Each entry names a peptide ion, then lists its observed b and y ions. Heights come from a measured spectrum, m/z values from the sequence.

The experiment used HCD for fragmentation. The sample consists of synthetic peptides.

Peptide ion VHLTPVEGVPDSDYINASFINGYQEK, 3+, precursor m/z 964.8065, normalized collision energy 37
147.113 12 y1
237.135 79 b2
276.155 13 y2
350.219 63 b3
388.719 4 b7++
404.214 24 y3
417.229 4 b8++
451.266 66 b4
548.319 7 b5
567.277 22 y4
624.299 53 y5
647.388 15 b6
738.342 68 y6
776.430 15 b7
833.452 51 b8
851.426 37 y7
932.520 100 b9
998.494 28 y8
1085.526 39 y9
1144.600 3 b11
1156.563 18 y10
1270.606 26 y11
1328.642 8 y24++
1346.659 28 b13
1383.690 6 y12
1509.722 13 b14
1748.813 3 y15

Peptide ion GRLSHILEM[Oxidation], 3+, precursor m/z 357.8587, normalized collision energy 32
166.053 8 y1
214.130 12 b2
276.156 28 b5++
327.214 7 b3
332.698 15 b6++
389.240 5 b7++
414.246 19 b4
453.761 1 b8++
551.305 100 b5
664.389 12 b6

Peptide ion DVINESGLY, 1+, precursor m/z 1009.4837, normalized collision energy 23
182.081 1 y1
215.103 4 b2
295.165 1 y2
328.187 8 b3
352.187 1 y3
439.219 6 y4
442.230 12 b4
568.261 13 y5
571.272 51 b5
658.304 25 b6
682.304 31 y6
715.326 48 b7
795.388 14 y7
828.410 100 b8